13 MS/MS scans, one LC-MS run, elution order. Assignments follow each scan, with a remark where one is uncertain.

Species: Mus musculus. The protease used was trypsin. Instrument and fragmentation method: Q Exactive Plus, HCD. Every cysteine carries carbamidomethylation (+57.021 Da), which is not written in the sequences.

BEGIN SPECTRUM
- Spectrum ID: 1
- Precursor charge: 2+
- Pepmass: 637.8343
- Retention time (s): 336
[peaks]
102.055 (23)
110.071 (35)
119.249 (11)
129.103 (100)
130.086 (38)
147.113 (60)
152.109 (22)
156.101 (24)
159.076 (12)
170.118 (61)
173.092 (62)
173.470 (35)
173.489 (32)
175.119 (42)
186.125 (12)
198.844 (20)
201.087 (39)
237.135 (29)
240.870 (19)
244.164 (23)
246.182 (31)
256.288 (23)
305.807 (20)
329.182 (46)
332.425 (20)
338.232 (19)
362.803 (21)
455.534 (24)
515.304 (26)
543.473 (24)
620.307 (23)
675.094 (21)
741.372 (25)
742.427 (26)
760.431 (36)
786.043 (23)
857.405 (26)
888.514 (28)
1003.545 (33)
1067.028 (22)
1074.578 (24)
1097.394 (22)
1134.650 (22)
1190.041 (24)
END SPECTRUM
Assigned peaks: 147.113 is y1 +K, 246.182 is y2 +V, 888.514 is y7, 1003.545 is y8 +D, 1074.578 is y9 +A, 201.087 is b2 +AE, 129.103 is y1-H2O, 130.086 is y1-NH3, 173.092 is a2, 102.055 is imm E
Hits:
1. AEADKNDK[+86.0368]AVK: probable
Modifications: hydroxyisobutyrylation on K8; Precursor mass error: +2.1 ppm; Intensity explained: 33%; Bond coverage: 5 of 10; Protein's organism: Mus musculus; Order not shown by the fragments: A1-E2, K5-A9

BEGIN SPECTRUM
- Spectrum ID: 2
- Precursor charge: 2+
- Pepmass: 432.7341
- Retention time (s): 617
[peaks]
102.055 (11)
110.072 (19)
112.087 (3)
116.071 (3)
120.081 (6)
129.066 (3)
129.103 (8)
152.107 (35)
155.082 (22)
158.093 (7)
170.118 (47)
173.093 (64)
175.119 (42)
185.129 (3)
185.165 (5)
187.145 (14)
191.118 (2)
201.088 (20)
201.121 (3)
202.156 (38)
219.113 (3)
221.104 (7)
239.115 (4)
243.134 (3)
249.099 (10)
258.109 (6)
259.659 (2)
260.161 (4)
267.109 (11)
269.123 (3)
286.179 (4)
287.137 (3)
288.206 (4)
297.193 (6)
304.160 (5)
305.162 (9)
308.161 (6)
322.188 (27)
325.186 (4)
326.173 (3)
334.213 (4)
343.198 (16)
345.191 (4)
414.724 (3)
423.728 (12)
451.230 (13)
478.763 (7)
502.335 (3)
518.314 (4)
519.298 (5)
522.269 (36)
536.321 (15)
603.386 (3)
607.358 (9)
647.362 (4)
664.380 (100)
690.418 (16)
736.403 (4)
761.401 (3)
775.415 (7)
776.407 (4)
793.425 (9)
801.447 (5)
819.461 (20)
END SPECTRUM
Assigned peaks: 175.119 is y1 +R, 322.188 is y2 +F, 536.321 is y3 +K[+86.0368], 607.358 is y4 +A, 664.380 is y5 +G, 793.425 is y6 +E, 201.088 is b2 +AE, 258.109 is b3 +G, 158.093 is y1-NH3, 305.162 is y2-NH3, 518.314 is y3-H2O, 519.298 is y3-NH3, 775.415 is y6-H2O, 173.093 is a2, 423.728 is precursor-H2O(2+), 129.066 is GA internal, 286.179 is AK[+86.0368] internal, 343.198 is GAK[+86.0368] internal, 102.055 is imm E, 112.087 is imm R-NH3, 120.081 is imm F
Hits:
1. AEGAK[+86.0368]FR: probable
Modifications: hydroxyisobutyrylation on K5; Precursor mass error: +4.1 ppm; Intensity explained: 48%; Bond coverage: 6 of 6; Protein's organism: Mus musculus; Order not shown by the fragments: none

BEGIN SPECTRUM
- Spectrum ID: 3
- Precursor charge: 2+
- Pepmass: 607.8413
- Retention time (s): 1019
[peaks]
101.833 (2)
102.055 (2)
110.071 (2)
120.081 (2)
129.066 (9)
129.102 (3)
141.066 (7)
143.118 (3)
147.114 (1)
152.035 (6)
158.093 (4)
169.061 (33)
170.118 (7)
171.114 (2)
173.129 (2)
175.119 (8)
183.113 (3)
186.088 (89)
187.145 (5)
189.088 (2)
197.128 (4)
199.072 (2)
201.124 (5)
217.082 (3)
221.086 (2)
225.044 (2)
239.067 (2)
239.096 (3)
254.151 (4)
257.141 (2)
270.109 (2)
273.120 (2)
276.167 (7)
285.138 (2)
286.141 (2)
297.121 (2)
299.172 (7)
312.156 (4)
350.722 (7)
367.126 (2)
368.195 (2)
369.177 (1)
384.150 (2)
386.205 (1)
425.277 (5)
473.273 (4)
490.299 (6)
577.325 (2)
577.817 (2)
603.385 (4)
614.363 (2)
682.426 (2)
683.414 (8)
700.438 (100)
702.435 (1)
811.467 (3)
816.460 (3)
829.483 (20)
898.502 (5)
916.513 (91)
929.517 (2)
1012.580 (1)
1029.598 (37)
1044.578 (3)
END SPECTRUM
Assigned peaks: 175.119 is y1 +R, 276.167 is y2 +T, 490.299 is y3 +K[+86.0368], 603.385 is y4 +L, 700.438 is y5 +P, 350.722 is y5(2+), 829.483 is y6 +E, 916.513 is y7 +S, 1029.598 is y8 +I, 186.088 is b2 +GQ, 299.172 is b3 +I, 386.205 is b4 +S, 473.273 is y3-NH3, 682.426 is y5-H2O, 683.414 is y5-NH3, 811.467 is y6-H2O, 898.502 is y7-H2O, 1012.580 is y8-NH3, 169.061 is b2-NH3, 368.195 is b4-H2O, 369.177 is b4-NH3, 158.093 is a2, 173.129 is IS-CO internal, 183.113 is IS-H2O internal, 189.088 is SE-CO internal, 199.072 is SE-H2O internal, 201.124 is IS internal, 217.082 is SE internal, 425.277 is PLK[+86.0368] internal, 102.055 is imm E
Hits:
1. GQISEPLK[+86.0368]TR: probable
Modifications: hydroxyisobutyrylation on K8; Precursor mass error: +1.1 ppm; Intensity explained: 82%; Bond coverage: 8 of 9; Protein's organism: Mus musculus; Order not shown by the fragments: G1-Q2

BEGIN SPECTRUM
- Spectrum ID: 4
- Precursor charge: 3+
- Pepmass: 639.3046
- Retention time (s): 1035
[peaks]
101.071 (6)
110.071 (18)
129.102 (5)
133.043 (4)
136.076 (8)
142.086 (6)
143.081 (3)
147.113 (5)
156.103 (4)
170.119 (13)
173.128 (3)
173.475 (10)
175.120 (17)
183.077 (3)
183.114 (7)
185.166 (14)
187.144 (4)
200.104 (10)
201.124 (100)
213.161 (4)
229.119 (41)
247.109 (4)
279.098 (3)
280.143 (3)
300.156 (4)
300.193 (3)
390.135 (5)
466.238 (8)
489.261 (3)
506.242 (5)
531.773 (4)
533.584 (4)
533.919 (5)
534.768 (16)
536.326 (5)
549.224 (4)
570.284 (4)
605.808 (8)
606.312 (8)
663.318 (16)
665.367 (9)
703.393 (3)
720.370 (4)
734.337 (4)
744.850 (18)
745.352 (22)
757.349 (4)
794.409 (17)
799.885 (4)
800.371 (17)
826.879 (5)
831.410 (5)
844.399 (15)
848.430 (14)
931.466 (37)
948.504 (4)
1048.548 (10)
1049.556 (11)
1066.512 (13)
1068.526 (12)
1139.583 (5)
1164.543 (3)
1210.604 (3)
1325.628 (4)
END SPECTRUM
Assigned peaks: 175.120 is y1 +R, 536.326 is y3 +FK[+86.0368], 665.367 is y4 +E, 794.409 is y5 +E, 931.466 is y6 +H, 466.238 is y6(2+), 1068.526 is y7 +H, 534.768 is y7(2+), 570.284 is y8(2+) +A, 1210.604 is y9 +A, 605.808 is y9(2+), 1325.628 is y10 +D, 663.318 is y10(2+), 744.850 is y11(2+) +Y, 844.399 is y13(2+) +AQ, 229.119 is b2 +DL, 300.156 is b3 +A, 800.371 is y12-NH3(2+), 201.124 is a2, 143.081 is AA internal, 200.104 is AQ internal, 279.098 is YD internal, 280.143 is AAH internal, 101.071 is imm Q, 110.071 is imm H, 136.076 is imm Y, 606.312 is y9(2+) isotope, 745.352 is y11(2+) isotope
Hits:
1. DLAQYDAAHHEEFK[+86.0368]R: probable
Modifications: hydroxyisobutyrylation on K14; Precursor mass error: +3.1 ppm; Intensity explained: 67%; Bond coverage: 12 of 14; Protein's organism: Mus musculus; Order not shown by the fragments: D1-L2, F13-K14

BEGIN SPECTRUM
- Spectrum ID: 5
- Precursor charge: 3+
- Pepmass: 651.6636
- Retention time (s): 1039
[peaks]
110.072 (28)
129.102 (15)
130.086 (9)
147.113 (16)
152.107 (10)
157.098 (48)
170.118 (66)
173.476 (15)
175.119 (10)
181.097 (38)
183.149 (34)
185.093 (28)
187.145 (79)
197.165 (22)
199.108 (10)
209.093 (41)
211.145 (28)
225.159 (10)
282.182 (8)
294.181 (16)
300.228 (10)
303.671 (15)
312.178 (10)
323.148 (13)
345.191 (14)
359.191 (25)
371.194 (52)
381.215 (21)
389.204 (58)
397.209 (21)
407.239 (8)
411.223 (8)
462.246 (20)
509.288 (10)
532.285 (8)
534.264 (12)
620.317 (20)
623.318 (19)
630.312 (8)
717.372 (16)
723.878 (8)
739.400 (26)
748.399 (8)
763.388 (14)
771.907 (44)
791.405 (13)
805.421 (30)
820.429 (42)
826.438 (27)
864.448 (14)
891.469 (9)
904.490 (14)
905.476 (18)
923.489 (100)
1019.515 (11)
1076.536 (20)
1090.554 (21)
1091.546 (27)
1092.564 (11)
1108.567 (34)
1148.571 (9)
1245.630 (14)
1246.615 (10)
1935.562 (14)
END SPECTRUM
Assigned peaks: 147.113 is y1 +K, 294.181 is y2 +F, 381.215 is y3 +S, 739.400 is y6 +SGK[+86.0368], 826.438 is y7 +S, 923.489 is y8 +P, 462.246 is y8(2+), 1108.567 is y10 +GQ, 1245.630 is y11 +H, 623.318 is y11(2+), 771.907 is y14(2+) +PSI, 820.429 is y15(2+) +P, 129.102 is y1-H2O, 130.086 is y1-NH3, 905.476 is y8-H2O, 1090.554 is y10-H2O, 1091.546 is y10-NH3, 763.388 is y14-NH3(2+), 209.093 is b2-H2O, 199.108 is a2, 323.148 is HGQ internal, 620.317 is PSIHGQ internal, 630.312 is PSSGK[+86.0368]S internal, 110.072 is imm H
Hits:
1. EPSPPSIHGQPSSGK[+86.0368]SFK: probable
Modifications: hydroxyisobutyrylation on K15; Precursor mass error: +2.6 ppm; Intensity explained: 42%; Bond coverage: 10 of 17; Protein's organism: Mus musculus; Order not shown by the fragments: E1-S3, P5-I7, G9-Q10, S13-K15

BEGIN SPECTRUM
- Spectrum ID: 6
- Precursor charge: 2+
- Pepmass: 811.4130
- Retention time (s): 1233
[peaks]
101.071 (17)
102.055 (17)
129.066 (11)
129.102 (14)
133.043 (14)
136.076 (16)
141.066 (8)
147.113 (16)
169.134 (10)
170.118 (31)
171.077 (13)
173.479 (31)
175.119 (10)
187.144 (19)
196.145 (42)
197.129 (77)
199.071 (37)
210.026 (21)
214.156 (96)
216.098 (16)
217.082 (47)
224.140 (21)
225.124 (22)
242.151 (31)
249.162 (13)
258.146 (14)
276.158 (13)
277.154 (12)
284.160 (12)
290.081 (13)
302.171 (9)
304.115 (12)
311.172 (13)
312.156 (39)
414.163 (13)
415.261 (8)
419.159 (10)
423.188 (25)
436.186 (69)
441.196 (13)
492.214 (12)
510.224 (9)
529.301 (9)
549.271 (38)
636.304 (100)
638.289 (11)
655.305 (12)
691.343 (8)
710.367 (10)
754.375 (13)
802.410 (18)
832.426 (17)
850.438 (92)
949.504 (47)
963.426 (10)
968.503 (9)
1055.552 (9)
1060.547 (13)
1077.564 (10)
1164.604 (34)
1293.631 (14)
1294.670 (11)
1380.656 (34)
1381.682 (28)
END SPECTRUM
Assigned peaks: 147.113 is y1 +K, 276.158 is y2 +E, 436.186 is y3 +C, 549.271 is y4 +L, 636.304 is y5 +S, 850.438 is y6 +K[+86.0368], 949.504 is y7 +V, 1077.564 is y8 +Q, 1164.604 is y9 +S, 1293.631 is y10 +E, 1380.656 is y11 +S, 242.151 is b2 +QL, 129.102 is y1-H2O, 258.146 is y2-H2O, 419.159 is y3-NH3, 832.426 is y6-H2O, 1060.547 is y8-NH3, 224.140 is b2-H2O, 225.124 is b2-NH3, 311.172 is b3-H2O, 312.156 is b3-NH3, 441.196 is b4-NH3, 655.305 is b6-H2O, 754.375 is b7-H2O, 968.503 is b8-H2O, 1055.552 is b9-H2O, 101.071 is a1, 214.156 is a2, 802.410 is precursor-H2O(2+), 199.071 is SE-H2O internal, 216.098 is SQ internal, 217.082 is SE internal, 284.160 is K[+86.0368]S-H2O internal, 290.081 is CE internal, 302.171 is K[+86.0368]S internal, 304.115 is SES internal, 529.301 is SQVK[+86.0368] internal, 102.055 is imm E, 133.043 is imm C(cam)
Hits:
1. QLSESQVK[+86.0368]SLCEK: probable
Modifications: hydroxyisobutyrylation on K8; Precursor mass error: +5.3 ppm; Intensity explained: 69%; Bond coverage: 11 of 12; Protein's organism: Mus musculus; Order not shown by the fragments: Q1-L2

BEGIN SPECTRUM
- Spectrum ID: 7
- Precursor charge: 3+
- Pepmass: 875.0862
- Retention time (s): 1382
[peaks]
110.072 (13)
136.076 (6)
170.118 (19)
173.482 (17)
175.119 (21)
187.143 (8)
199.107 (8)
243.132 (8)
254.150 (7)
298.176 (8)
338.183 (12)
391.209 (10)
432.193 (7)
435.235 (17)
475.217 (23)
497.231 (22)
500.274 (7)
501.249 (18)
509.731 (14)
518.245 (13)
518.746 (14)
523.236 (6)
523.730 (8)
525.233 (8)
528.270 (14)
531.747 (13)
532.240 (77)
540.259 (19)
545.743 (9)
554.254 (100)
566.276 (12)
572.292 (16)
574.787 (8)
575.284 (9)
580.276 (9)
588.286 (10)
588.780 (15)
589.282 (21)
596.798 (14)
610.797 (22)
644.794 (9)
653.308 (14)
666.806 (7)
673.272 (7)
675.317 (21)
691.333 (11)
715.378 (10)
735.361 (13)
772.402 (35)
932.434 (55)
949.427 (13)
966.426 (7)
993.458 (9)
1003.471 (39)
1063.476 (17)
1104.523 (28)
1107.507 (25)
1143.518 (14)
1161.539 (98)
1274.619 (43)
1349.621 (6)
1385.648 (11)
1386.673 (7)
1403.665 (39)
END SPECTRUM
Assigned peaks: none
Hits: no reliable match

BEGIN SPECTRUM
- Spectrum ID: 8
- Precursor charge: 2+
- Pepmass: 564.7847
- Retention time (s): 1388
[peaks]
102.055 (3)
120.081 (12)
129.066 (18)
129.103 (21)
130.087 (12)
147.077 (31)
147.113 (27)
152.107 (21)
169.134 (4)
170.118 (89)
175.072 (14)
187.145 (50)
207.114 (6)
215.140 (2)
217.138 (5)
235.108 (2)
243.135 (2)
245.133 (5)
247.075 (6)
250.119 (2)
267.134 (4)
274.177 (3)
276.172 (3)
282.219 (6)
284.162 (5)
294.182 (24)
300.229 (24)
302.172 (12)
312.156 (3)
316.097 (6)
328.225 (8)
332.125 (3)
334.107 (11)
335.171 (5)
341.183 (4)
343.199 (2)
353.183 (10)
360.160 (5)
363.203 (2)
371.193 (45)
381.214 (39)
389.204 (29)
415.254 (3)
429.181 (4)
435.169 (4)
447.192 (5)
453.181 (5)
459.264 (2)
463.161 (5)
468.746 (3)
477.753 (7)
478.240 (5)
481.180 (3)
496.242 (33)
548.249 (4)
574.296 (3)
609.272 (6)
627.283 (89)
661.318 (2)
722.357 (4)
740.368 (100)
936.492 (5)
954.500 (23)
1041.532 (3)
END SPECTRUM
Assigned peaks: 147.113 is y1 +K, 294.182 is y2 +F, 381.214 is y3 +S, 496.242 is y4 +D, 627.283 is y5 +M, 740.368 is y6 +I, 954.500 is y7 +K[+86.0368], 477.753 is y7(2+), 1041.532 is y8 +S, 175.072 is b2 +SS, 389.204 is b3 +K[+86.0368], 129.103 is y1-H2O, 130.087 is y1-NH3, 276.172 is y2-H2O, 363.203 is y3-H2O, 609.272 is y5-H2O, 722.357 is y6-H2O, 936.492 is y7-H2O, 468.746 is y7-H2O(2+), 371.193 is b3-H2O, 243.135 is b4-NH3(2+), 147.077 is a2, 207.114 is SF-CO internal, 217.138 is IM-CO internal, 235.108 is SF internal, 245.133 is IM internal, 247.075 is MD internal, 274.177 is SK[+86.0368]-CO internal, 284.162 is SK[+86.0368]-H2O internal, 300.229 is K[+86.0368]I-CO internal, 302.172 is SK[+86.0368] internal, 316.097 is MDS-H2O internal, 328.225 is K[+86.0368]I internal, 334.107 is MDS internal, 360.160 is IMD internal, 415.254 is SK[+86.0368]I internal, 447.192 is IMDS internal, 459.264 is K[+86.0368]IM internal, 481.180 is MDSF internal, 574.296 is K[+86.0368]IMD internal, 120.081 is imm F
Hits:
1. SSK[+86.0368]IMDSFK: probable
Modifications: hydroxyisobutyrylation on K3; Precursor mass error: +1.4 ppm; Intensity explained: 72%; Bond coverage: 8 of 8; Protein's organism: Mus musculus; Order not shown by the fragments: none

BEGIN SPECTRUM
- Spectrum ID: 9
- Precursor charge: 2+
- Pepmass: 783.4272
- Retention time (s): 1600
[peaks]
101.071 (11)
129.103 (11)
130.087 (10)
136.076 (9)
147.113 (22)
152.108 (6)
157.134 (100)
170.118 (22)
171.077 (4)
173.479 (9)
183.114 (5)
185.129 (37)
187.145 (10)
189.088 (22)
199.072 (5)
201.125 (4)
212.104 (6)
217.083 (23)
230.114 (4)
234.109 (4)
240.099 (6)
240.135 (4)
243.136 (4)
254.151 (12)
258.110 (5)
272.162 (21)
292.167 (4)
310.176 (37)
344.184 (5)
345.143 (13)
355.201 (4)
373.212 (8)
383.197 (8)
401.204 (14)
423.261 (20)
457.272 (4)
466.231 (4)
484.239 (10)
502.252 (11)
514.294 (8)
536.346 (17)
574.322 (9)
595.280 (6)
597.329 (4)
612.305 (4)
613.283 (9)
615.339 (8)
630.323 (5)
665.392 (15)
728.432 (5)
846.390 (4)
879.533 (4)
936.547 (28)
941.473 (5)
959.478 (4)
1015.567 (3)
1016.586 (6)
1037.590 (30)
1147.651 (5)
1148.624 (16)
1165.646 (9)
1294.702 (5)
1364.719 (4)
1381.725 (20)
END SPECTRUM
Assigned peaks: 147.113 is y1 +K, 310.176 is y2 +Y, 423.261 is y3 +L, 536.346 is y4 +L, 665.392 is y5 +E, 936.547 is y7 +GK[+86.0368], 1037.590 is y8 +T, 1165.646 is y9 +Q, 1294.702 is y10 +E, 1381.725 is y11 +S, 185.129 is b2 +AI, 272.162 is b3 +S, 401.204 is b4 +E, 129.103 is y1-H2O, 130.087 is y1-NH3, 292.167 is y2-H2O, 1148.624 is y9-NH3, 574.322 is y9-H2O(2+), 254.151 is b3-H2O, 383.197 is b4-H2O, 612.305 is b6-H2O, 613.283 is b6-NH3, 157.134 is a2, 373.212 is a4, 183.114 is IS-H2O internal, 189.088 is SE-CO internal, 199.072 is SE-H2O internal, 201.125 is IS internal, 212.104 is QT-H2O internal, 217.083 is SE internal, 230.114 is QT internal, 240.099 is EQ-H2O internal, 243.136 is EL internal, 258.110 is EQ internal, 344.184 is K[+86.0368]E internal, 345.143 is SEQ internal, 502.252 is TGK[+86.0368]E internal, 101.071 is imm Q, 136.076 is imm Y
Hits:
1. AISEQTGK[+86.0368]ELLYK: probable
Modifications: hydroxyisobutyrylation on K8; Precursor mass error: +3.2 ppm; Intensity explained: 80%; Bond coverage: 10 of 12; Protein's organism: Mus musculus; Order not shown by the fragments: A1-I2, G7-K8

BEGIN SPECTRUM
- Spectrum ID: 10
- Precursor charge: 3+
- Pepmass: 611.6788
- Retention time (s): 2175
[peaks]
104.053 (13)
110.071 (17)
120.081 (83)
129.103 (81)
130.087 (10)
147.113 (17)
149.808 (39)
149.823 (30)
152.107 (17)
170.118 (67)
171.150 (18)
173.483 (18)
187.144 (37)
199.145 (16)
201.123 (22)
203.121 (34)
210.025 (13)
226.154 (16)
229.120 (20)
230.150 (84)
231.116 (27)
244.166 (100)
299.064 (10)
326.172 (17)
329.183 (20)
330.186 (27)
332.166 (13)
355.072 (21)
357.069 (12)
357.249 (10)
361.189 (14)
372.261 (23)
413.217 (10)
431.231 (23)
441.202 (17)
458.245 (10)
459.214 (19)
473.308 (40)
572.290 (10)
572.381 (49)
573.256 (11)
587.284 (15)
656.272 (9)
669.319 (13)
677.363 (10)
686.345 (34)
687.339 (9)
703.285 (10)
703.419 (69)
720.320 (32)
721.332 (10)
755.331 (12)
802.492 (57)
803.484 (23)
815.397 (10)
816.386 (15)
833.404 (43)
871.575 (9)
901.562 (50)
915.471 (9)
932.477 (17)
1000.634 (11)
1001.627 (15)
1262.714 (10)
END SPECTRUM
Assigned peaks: 147.113 is y1 +K, 244.166 is y2 +P, 372.261 is y3 +K, 473.308 is y4 +T, 572.381 is y5 +V, 703.419 is y6 +M, 802.492 is y7 +V, 901.562 is y8 +V, 1000.634 is y9 +V, 229.120 is b2 +ID, 572.290 is b4 +EK[+86.0368], 686.345 is b5 +N, 833.404 is b6 +F, 932.477 is b7 +V, 129.103 is y1-H2O, 130.087 is y1-NH3, 226.154 is y2-H2O, 669.319 is b5-NH3, 815.397 is b6-H2O, 816.386 is b6-NH3, 201.123 is a2, 171.150 is VV-CO internal, 199.145 is VV internal, 203.121 is VM-CO internal, 230.150 is TK internal, 231.116 is VM internal, 329.183 is K[+86.0368]N internal, 330.186 is VVM internal, 332.166 is MVT internal, 361.189 is NFV internal, 431.231 is VMVT internal, 441.202 is DEK[+86.0368]-H2O internal, 459.214 is DEK[+86.0368] internal, 573.256 is DEK[+86.0368]N internal, 104.053 is imm M, 120.081 is imm F
Hits:
1. IDEK[+86.0368]NFVVVMVTKPK: unlikely

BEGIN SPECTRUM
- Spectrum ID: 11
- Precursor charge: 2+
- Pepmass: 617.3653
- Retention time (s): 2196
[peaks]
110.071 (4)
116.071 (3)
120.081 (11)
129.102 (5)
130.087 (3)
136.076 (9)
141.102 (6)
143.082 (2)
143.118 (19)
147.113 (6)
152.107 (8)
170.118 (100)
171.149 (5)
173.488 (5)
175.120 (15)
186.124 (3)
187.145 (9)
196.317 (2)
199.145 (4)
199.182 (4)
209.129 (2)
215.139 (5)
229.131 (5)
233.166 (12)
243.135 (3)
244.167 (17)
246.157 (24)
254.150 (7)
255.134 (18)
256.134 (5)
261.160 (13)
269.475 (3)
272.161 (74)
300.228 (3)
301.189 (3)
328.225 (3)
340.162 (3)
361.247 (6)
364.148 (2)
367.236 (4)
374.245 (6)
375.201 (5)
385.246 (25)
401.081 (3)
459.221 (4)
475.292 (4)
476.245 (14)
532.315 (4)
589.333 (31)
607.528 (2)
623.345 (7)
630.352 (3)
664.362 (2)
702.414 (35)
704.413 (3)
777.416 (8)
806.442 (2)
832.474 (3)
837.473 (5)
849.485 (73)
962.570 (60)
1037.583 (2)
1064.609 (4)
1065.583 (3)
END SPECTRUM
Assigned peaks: 175.120 is y1 +R, 246.157 is y2 +A, 375.201 is y3 +E, 476.245 is y4 +T, 589.333 is y5 +L, 702.414 is y6 +I, 849.485 is y7 +F, 962.570 is y8 +L, 272.161 is b2 +GK[+86.0368], 385.246 is b3 +L, 532.315 is b4 +F, 229.131 is y2-NH3, 459.221 is y4-NH3, 254.150 is b2-H2O, 255.134 is b2-NH3, 367.236 is b3-H2O, 244.167 is a2, 187.145 is LT-CO internal, 215.139 is LT internal, 233.166 is LF-CO internal, 261.160 is LF internal, 300.228 is K[+86.0368]L-CO internal, 328.225 is K[+86.0368]L internal, 374.245 is LFI internal, 475.292 is K[+86.0368]LF internal, 120.081 is imm F
Hits:
1. GK[+86.0368]LFILTEAR: probable
Modifications: hydroxyisobutyrylation on K2; Precursor mass error: +2.6 ppm; Intensity explained: 64%; Bond coverage: 8 of 9; Protein's organism: Mus musculus; Order not shown by the fragments: G1-K2

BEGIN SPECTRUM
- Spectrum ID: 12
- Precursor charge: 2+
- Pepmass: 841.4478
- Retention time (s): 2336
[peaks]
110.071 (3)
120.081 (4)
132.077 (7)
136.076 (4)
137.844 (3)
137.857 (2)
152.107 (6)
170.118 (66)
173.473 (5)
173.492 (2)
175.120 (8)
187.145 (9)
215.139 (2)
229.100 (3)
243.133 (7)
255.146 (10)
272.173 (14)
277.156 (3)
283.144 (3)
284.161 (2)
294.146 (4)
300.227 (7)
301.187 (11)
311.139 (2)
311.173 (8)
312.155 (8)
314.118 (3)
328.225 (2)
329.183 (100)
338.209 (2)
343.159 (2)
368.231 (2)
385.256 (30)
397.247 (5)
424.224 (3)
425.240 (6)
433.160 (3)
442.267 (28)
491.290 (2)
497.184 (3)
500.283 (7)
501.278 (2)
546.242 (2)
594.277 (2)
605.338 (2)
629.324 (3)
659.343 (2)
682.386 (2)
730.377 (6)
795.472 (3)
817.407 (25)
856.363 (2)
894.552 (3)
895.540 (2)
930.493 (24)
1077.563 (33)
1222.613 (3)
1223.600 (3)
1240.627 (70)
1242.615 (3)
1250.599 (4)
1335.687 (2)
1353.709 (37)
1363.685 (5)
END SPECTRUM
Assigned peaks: 175.120 is y1 +R, 272.173 is y2 +P, 385.256 is y3 +L, 500.283 is y4 +D, 629.324 is y5 +E, 730.377 is y6 +T, 817.407 is y7 +S, 930.493 is y8 +L, 1077.563 is y9 +F, 1240.627 is y10 +Y, 1353.709 is y11 +I, 329.183 is b2 +NK[+86.0368], 442.267 is b3 +I, 605.338 is b4 +Y, 255.146 is y2-NH3, 368.231 is y3-NH3, 1222.613 is y10-H2O, 1223.600 is y10-NH3, 1335.687 is y11-H2O, 311.173 is b2-H2O, 312.155 is b2-NH3, 425.240 is b3-NH3, 301.187 is a2, 277.156 is IY internal, 283.144 is YF-CO internal, 300.227 is K[+86.0368]I-CO internal, 311.139 is YF internal, 328.225 is K[+86.0368]I internal, 424.224 is IYF internal, 433.160 is STED internal, 491.290 is K[+86.0368]IY internal, 120.081 is imm F, 136.076 is imm Y
Hits:
1. NK[+86.0368]IYFLSTEDLPR: probable
Modifications: hydroxyisobutyrylation on K2; Precursor mass error: +5.2 ppm; Intensity explained: 74%; Bond coverage: 11 of 12; Protein's organism: Mus musculus; Order not shown by the fragments: N1-K2

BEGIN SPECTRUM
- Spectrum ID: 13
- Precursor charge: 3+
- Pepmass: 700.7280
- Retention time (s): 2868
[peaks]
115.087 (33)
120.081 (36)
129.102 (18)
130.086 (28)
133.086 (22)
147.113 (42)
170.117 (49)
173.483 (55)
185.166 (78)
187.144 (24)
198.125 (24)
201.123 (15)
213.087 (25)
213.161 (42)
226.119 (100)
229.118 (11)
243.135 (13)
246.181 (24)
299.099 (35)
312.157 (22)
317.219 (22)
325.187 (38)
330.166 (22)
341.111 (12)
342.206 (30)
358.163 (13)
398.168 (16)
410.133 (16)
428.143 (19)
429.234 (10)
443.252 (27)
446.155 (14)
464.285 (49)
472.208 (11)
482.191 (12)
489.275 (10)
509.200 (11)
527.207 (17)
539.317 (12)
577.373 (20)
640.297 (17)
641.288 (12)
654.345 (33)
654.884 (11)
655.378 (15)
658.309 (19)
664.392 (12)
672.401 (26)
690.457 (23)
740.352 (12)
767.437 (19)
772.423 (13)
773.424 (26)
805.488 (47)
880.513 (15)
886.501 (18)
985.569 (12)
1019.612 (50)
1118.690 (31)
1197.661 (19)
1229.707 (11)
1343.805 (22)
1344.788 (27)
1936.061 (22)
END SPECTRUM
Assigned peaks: 147.113 is y1 +K, 246.181 is y2 +V, 317.219 is y3 +A, 464.285 is y4 +F, 577.373 is y5 +I, 690.457 is y6 +I, 805.488 is y7 +D, 1019.612 is y8 +K[+86.0368], 1118.690 is y9 +V, 1343.805 is y11 +PQ, 672.401 is y11(2+), 213.161 is b2 +VL, 342.206 is b3 +E, 658.309 is b6 +DNS, 129.102 is y1-H2O, 130.086 is y1-NH3, 1229.707 is y10-NH3, 640.297 is b6-H2O, 641.288 is b6-NH3, 740.352 is b7-NH3, 1936.061 is b17-H2O, 185.166 is a2, 198.125 is PQ-CO internal, 201.123 is DI-CO internal, 226.119 is PQ internal, 229.118 is DI internal, 243.135 is LE internal, 325.187 is VPQ internal, 330.166 is K[+86.0368]D internal, 358.163 is LED internal, 429.234 is VK[+86.0368]D internal, 443.252 is K[+86.0368]DI internal, 446.155 is EDNS internal, 472.208 is LEDN internal, 489.275 is DIIF internal, 539.317 is PQVK[+86.0368] internal, 654.345 is PQVK[+86.0368]D internal, 767.437 is PQVK[+86.0368]DI internal, 120.081 is imm F
Hits:
1. VLEDNSVPQVK[+86.0368]DIIFAVK: probable
Modifications: hydroxyisobutyrylation on K11; Precursor mass error: +5.1 ppm; Intensity explained: 66%; Bond coverage: 13 of 17; Protein's organism: Mus musculus; Order not shown by the fragments: V1-L2, D4-S6, P8-Q9